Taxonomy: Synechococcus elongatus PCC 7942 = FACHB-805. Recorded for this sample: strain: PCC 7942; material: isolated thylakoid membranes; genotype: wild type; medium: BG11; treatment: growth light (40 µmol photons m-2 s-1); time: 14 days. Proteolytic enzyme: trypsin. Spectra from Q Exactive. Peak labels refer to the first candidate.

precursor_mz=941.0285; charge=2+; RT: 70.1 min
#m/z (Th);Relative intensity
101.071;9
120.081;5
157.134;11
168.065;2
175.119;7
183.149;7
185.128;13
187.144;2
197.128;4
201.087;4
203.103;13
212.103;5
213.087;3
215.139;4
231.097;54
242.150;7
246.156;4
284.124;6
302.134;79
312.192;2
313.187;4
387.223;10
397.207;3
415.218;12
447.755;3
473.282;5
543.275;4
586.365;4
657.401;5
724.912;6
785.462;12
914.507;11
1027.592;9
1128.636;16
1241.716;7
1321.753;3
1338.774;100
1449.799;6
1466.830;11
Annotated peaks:
y1 +R: 175.119
y2 +A: 246.156
y4 +NL: 473.282
y5 +L: 586.365
y6 +A: 657.401
y7 +Q: 785.462
y8 +E: 914.507
y9 +L: 1027.592
y10 +T: 1128.636
y11 +L: 1241.716
y12 +P: 1338.774
y13 +Q: 1466.830
b2 +TE: 231.097
b3 +A: 302.134
b4 +L: 415.218
b5 +Q: 543.275
y12-17: 1321.753
y13-17: 1449.799
y13-18^2: 724.912
b2-18: 213.087
b3-18: 284.124
b4-18: 397.207
a2: 203.103
a4: 387.223
int AL-28: 157.134
int AL: 185.128
int LT-28: 187.144
int LT-18: 197.128
int EA: 201.087
int LT: 215.139
int LQ: 242.150
int PLT: 312.192
int ALQ: 313.187
Imm-Q: 101.071
Best candidate: TEALQPLTLEQALNLAR
Probability correct: 99%
Mods: none
Molecular formula: C82H141N23O27
Calculated mass: 1880.0367 Da
Backbone bonds with an ion: 14 of 16
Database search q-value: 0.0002
Residues the ladder does not order: T1-E2, N14-L15